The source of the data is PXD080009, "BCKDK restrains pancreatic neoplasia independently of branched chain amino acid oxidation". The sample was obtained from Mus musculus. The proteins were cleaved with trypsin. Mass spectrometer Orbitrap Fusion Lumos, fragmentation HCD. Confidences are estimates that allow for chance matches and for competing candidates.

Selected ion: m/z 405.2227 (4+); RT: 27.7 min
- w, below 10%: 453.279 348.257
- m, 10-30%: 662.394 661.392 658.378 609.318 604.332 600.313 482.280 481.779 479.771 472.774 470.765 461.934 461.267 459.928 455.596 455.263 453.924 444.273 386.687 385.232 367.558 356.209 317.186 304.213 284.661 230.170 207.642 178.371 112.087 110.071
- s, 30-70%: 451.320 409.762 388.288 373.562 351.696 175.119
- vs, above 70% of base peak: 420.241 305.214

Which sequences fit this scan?
(tmtpro)-DGRS(ph)PNK(tmtpro)R
Confidence: near certain, 99%

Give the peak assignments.
immonium R-NH3: 112.09
y1: 175.12
y2 2+: 304.21
intact tag: 305.21
b3 2+: 317.19
b4-H3PO4 2+: 351.70
y4 2+: 409.76
b1: 420.24
y5-H3PO4 2+: 444.27

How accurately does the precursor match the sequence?
Expected m/z 405.2234; deviation -1.7 ppm.

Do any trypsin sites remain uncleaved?
The enzyme failed to cut after R3 and K7, giving a count of 2.